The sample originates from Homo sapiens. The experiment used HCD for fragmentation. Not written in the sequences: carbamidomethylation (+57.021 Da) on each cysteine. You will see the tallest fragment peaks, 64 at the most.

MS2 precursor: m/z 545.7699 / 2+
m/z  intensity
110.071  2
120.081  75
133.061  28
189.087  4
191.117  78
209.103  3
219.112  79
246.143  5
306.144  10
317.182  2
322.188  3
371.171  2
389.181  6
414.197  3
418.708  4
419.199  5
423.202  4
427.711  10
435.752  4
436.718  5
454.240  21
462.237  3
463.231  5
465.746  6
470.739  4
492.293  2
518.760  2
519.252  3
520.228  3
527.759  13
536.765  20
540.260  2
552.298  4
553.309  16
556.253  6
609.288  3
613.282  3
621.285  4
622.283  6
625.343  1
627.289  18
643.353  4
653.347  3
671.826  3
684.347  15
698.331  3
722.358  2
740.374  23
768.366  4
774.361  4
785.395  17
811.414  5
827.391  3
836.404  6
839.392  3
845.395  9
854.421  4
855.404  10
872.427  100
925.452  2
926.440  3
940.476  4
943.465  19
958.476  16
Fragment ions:
110.071,imm. H
120.081,imm. F
133.061,y1
189.087,internal ST
191.117,a2
209.103,internal HA
219.112,b2
246.143,y2
306.144,b3
317.182,y3
322.188,internal HAL
389.181,b4-H2O
414.197,b8-H2O 2+
423.202,b8 2+
427.711,y8-H2O 2+
436.718,y8 2+
454.240,y4
463.231,y9-H2O 2+
470.739,b9-H2O 2+
536.765,prec-H2O 2+
553.309,y5
684.347,y6
768.366,y7-NH3
774.361,b7
785.395,y7
827.391,b8-H2O
845.395,b8
854.421,y8-H2O
855.404,y8-NH3
872.427,y8
925.452,y9-H2O
926.440,y9-NH3
940.476,b9-H2O
943.465,y9
958.476,b9
Peptide candidates:
1) FASTMVHALN (prob. 99%)
Modifications: none
Molecular formula: C48H75N13O14S
Precursor mass error: -2.3 ppm
From protein: Protein VAC14 homolog (VAC14, Q08AM6)
Protein positions: 581-590